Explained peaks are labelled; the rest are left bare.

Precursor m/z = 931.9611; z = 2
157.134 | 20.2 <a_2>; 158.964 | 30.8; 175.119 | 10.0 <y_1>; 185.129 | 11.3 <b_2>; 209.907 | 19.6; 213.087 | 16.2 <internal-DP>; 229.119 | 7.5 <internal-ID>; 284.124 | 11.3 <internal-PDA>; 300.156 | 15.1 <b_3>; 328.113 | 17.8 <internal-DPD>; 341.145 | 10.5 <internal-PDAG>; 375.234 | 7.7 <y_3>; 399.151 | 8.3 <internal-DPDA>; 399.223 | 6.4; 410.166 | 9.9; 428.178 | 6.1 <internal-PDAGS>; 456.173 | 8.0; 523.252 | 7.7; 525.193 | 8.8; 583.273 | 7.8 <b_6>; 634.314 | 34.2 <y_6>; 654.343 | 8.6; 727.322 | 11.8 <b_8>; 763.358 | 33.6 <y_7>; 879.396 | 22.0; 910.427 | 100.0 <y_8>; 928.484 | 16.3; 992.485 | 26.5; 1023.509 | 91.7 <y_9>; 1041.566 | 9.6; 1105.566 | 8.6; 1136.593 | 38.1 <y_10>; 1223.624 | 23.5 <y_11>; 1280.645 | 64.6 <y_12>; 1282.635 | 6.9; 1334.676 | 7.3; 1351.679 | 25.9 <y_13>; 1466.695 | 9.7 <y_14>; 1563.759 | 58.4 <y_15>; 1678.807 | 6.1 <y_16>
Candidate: AIDPDAGSIIFEGSDVTR
Confidence in the match: firm
Elemental formula: C80H127N21O30
Theoretical neutral mass: 1861.9058 Da
Precursor error: +1.0 ppm
Intensity explained: 77%
Cleavages seen: 13 of 17
Source protein: Peptide/opine/nickel ABC uptake transporter, ATP-binding protein (appF, A0A060HRQ3)
Location: 69-86
Neutral mass: 1861.908 Da
Order not fixed by the main ion series: A1-I2, G13-D15, V16-T17

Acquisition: Origin (species): Nitrososphaera viennensis EN76. Recorded for this sample: strain: EN76; material: membrane fraction; medium: freshwater medium with ammonium chloride and pyruvate; setting: continuous bioreactor culture; extract: n-dodecyl-beta-D-maltoside solubilised membrane proteins, gel bands. The proteins underwent trypsin digestion. Measured on Q Exactive HF. Where isotope peaks gave a fragment's charge, it was converted to its singly charged m/z.